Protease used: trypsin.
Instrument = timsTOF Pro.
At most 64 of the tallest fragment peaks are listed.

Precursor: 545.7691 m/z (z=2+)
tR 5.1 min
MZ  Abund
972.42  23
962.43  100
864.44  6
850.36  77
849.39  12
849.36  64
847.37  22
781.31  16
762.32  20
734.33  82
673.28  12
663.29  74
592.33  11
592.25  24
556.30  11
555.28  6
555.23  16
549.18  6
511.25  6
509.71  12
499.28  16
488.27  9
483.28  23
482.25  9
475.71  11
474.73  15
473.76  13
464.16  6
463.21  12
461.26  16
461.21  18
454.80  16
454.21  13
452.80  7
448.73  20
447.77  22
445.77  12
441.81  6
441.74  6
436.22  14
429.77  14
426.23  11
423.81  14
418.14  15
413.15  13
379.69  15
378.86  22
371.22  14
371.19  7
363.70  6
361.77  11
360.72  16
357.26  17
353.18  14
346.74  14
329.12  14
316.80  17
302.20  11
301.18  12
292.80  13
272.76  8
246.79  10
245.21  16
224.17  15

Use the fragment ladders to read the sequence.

Taking the precursor at m/z 545.7691 with its charge of 2+, we get a neutral mass of 1089.524 Da.

y ladder (C-terminus first), start = water + proton (19.018):
y ion 301.18: +282.16 = a gap of unknown composition
y ion 461.21: +160.03 = C(+57.02)
y ion 592.25: +131.04 = M
y ion 663.29: +71.04 = A
y ion 734.33: +71.04 = A
y ion 849.36: +115.03 = D
y ion 962.43: +113.07 = L/I
Taking the last y ion from MH+ leaves 128.10 = K

For the b series, read from the N-terminus and start from a proton (1.007):
b ion 499.28: +498.27 = a gap of unknown composition
b ion 847.37: +348.09 = a gap of unknown composition
Step from the final b ion to the whole peptide (MH+ - H2O): 225.15 = a gap, perhaps K + P

Between the cleavages of b 847.37 and y 301.18, by the precursor mass: 57.01 = G

Putting the steps together: KLDAAMC[Carbamidomethyl]G[225.15]. This is not a full sequence. I and L are not distinguished.

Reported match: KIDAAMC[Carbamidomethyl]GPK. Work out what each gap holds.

225.15: PK, 225.148 by calculation
Calculated mass 1089.531 Da; observed 1089.524 Da.

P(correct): 99%
Fragment assignments:
| m/z | ion |
|---|---|
| 301.18 | y3 +GPK |
| 461.21 | y4 +C[Carbamidomethyl] |
| 592.25 | y5 +M |
| 663.29 | y6 +A |
| 734.33 | y7 +A |
| 849.36 | y8 +D |
| 962.43 | y9 +I |
| 499.28 | b5 |
| 847.37 | b8 +MC[Carbamidomethyl]G |
| 224.17 | b2-18 |
| 482.25 | b5-17 |
| 371.19 | int. IDAA |